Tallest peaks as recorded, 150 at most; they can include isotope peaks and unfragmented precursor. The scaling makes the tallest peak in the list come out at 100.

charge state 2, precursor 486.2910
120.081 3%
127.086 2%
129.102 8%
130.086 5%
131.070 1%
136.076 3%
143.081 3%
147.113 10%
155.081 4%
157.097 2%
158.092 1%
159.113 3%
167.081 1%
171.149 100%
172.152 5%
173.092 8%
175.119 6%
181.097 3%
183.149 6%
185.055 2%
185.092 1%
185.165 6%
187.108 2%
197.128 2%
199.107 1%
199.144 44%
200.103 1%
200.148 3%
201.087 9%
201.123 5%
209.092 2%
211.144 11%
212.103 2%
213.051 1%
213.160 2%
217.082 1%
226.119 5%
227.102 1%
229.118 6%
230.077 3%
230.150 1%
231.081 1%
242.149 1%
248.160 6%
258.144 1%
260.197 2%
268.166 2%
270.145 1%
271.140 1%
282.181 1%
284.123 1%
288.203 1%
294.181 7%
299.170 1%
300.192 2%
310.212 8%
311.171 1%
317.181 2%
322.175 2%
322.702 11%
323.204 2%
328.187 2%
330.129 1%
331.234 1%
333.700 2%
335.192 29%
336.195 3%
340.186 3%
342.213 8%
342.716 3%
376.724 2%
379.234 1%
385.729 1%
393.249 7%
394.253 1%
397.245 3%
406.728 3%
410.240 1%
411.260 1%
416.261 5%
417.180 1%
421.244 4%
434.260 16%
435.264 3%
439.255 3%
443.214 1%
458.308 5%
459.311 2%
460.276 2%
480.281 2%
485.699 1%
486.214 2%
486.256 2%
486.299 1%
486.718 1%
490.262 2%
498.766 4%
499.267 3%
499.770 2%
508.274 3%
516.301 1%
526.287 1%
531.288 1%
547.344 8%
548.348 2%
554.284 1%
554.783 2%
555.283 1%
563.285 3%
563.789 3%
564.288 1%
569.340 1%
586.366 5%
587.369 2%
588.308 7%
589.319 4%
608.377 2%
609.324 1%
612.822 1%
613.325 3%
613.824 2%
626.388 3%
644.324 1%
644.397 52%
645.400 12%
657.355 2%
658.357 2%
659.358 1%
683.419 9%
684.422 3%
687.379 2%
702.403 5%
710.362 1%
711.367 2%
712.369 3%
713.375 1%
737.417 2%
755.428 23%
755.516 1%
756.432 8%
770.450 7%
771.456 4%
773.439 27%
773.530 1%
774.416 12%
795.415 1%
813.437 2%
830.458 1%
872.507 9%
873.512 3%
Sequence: VVEPLVSTK
Confidence in the match: 99%
Modifications: none
Chemical formula: C44H78N10O14
Theoretical neutral mass: 970.5699 Da
Backbone bonds with an ion: 8 of 8
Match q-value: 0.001
Order not shown by the fragments: none
Peak identities: 129.102 is y1-H2O, 130.086 is y1-NH3, 147.113 is y1, 159.113 is internal VS-CO, 171.149 is a2, 172.152 is a2+i, 183.149 is internal PL-CO, 185.165 is internal LV-CO, 187.108 is internal VS, 199.107 is internal EP-CO, 199.144 is b2, 200.148 is b2+i, 201.123 is internal VE-CO, 209.092 is internal EP-H2O, 211.144 is internal PL, 213.160 is internal LV, 227.102 is internal EP, 229.118 is internal VE, 230.150 is y2-H2O, 248.160 is y2, 300.192 is a3, 310.212 is internal PLV, 317.181 is y3-H2O, 322.175 is internal EPL-H2O, 322.702 is y6²⁺, 323.204 is y6²⁺+i, 328.187 is b3, 335.192 is y3, 336.195 is y3+i, 340.186 is internal EPL, 397.245 is internal PLVS, 434.260 is y4, 435.264 is y4+i, 439.255 is internal VEPL, 547.344 is y5, 548.348 is y5+i, 626.388 is y6-H2O, 644.397 is y6, 645.400 is y6+i, 755.428 is y7-H2O, 756.432 is y7-H2O+i, 773.439 is y7, 872.507 is y8, 873.512 is y8+i
Looks chimeric with: VVSVGDGIAR (2+), giving 175.119 is y1, 416.261 is y4, 531.288 is y5, 588.308 is y6, 687.379 is y7

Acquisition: Species of origin: Marchantia polymorpha. Proteolysis was carried out with trypsin. Which instrument and fragmentation? Orbitrap Exploris 480 and HCD.